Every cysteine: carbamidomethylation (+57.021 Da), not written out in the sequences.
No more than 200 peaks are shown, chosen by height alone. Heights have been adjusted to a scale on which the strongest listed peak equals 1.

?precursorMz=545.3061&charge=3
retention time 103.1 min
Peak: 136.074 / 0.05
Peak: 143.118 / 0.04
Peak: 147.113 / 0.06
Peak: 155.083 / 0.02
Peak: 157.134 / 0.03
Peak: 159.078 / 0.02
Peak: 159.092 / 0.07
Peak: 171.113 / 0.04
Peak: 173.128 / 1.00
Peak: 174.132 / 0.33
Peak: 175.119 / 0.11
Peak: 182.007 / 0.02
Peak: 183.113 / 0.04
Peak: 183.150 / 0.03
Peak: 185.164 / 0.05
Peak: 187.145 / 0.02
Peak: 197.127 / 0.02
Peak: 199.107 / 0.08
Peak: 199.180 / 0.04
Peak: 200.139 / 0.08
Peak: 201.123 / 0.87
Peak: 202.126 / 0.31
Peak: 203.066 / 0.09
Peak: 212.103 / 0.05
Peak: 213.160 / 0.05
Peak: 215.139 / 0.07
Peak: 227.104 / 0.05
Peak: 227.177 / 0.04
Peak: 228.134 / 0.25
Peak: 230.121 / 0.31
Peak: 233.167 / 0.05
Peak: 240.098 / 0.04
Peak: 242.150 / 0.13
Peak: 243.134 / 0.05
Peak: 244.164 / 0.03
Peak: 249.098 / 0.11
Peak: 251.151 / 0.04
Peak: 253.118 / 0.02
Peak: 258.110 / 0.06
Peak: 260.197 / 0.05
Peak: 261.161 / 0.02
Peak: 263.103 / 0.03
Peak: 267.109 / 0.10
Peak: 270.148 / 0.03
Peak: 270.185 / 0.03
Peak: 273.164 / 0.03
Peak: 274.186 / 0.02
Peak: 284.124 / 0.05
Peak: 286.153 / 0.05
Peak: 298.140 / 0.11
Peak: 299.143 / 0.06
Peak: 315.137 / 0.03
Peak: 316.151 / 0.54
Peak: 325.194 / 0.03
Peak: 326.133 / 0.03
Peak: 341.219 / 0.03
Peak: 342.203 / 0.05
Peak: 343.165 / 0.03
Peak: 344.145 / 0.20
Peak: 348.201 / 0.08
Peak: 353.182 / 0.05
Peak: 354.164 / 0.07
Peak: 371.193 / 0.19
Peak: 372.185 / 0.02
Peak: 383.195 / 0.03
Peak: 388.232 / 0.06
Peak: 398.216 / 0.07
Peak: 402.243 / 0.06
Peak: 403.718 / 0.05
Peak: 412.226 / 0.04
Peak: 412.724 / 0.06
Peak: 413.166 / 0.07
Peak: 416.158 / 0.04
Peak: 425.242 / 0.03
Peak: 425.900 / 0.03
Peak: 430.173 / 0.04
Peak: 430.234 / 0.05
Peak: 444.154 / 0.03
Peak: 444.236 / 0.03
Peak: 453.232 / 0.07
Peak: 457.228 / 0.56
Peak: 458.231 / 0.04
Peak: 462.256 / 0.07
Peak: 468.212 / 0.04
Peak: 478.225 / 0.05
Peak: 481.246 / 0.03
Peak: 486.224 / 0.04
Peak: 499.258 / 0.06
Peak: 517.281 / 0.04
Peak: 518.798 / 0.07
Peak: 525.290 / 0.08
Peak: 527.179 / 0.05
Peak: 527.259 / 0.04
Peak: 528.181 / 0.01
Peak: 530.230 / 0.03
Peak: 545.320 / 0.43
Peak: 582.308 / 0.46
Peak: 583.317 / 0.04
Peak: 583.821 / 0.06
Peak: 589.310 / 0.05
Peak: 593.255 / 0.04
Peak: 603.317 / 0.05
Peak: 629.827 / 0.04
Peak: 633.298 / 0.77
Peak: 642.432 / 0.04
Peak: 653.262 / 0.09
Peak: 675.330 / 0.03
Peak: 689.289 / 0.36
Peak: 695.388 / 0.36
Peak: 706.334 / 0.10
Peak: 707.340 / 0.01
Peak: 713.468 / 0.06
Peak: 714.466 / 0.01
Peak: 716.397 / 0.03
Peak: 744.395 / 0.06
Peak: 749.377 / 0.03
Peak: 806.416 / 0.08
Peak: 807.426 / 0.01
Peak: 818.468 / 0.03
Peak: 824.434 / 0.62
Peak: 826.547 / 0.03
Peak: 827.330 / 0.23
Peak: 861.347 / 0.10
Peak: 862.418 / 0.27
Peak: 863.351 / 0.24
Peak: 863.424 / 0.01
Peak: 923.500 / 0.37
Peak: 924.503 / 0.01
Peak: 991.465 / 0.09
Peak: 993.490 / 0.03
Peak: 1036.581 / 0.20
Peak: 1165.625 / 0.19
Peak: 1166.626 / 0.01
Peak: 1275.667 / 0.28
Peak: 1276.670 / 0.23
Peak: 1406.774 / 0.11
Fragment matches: 175.119 (y1) | 200.139 (a3) | 228.134 (b3) | 274.186 (y2) | 341.219 (b4) | 342.203 (ELV internal) | 348.201 (y6++) | 353.182 (LQE-H2O internal) | 371.193 (LQE internal) | 388.232 (y3) | 403.718 (y7-H2O++) | 412.724 (y7++) | 462.256 (y8++) | 518.798 (y9++) | 525.290 (y4) | 582.308 (y5) | 695.388 (y6) | 806.416 (y7-H2O) | 807.426 (y7-H2O iso1) | 824.434 (y7) | 923.500 (y8) | 924.503 (y8 iso1) | 1036.581 (y9) | 1165.625 (y10) | 1166.626 (y10 iso1) | 1275.667 (y11-H2O) | 1276.670 (y11-H2O iso1) | 1406.774 (y12)
ID: GGILQELVELGHNVR [0.99]
Theoretical neutral mass: 1632.8948 Da | Share of listed intensity explained: 28% | Cleavages seen: 12 of 14 | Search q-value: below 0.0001

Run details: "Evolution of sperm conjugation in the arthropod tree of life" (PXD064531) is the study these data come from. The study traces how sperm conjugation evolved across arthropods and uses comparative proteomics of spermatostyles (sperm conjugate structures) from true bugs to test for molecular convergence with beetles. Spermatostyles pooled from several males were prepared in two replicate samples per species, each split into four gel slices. Conditions of this sample: organism: Cuerna striata; material: spermatostyles (pooled from several males); extract: SDS-PAGE gel slice, in-gel tryptic digest; fraction: gel slice 4. Proteolytic enzyme: trypsin. For these measurements the instrument was Orbitrap Fusion Lumos.